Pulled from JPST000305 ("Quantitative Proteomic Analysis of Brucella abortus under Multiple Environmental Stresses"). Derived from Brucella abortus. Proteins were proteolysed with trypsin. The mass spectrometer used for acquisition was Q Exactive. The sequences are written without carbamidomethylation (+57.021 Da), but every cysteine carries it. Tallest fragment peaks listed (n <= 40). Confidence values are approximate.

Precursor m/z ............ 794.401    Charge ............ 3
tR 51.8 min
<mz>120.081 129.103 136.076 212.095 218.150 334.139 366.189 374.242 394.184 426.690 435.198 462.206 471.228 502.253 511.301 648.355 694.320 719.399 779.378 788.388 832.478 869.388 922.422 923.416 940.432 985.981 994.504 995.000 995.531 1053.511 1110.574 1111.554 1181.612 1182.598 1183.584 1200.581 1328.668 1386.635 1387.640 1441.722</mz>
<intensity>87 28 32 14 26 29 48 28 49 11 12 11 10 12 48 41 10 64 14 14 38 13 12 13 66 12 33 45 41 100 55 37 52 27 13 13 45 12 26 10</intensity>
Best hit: AGQHPYNTALFADYIAHHGVAK
Confidence: 99%
Competing matches: n/a
Mods: none
Molecular formula: C109H157N31O30
Calculated mass: 2380.1713 Da
Explained intensity: 86%
Bonds covered: 13 of 21
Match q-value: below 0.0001
Organism: Brucella abortus
Precursor neutral mass: 2380.181 Da
Ions assigned: 218.150 is y2 | 374.242 is y4 | 511.301 is y5 | 648.355 is y6 | 719.399 is y7 | 832.478 is y8 | 995.531 is y9 | 1110.574 is y10 | 1181.612 is y11 | 1328.668 is y12 | 994.504 is y18^2 | 394.184 is b4 | 869.388 is b8 | 435.198 is b8^2 | 940.432 is b9 | 1053.511 is b10 | 1200.581 is b11 | 1386.635 is b13 | 129.103 is y1-H2O | 985.981 is y18-NH3^2 | 426.690 is b8-NH3^2 | 922.422 is b9-H2O | 923.416 is b9-NH3 | 462.206 is b9-NH3^2 | 366.189 is a4 | 788.388 is parent-H2O^3 | 334.139 is int(FAD) | 120.081 is F immonium | 136.076 is Y immonium | 995.000 is y18^2 13C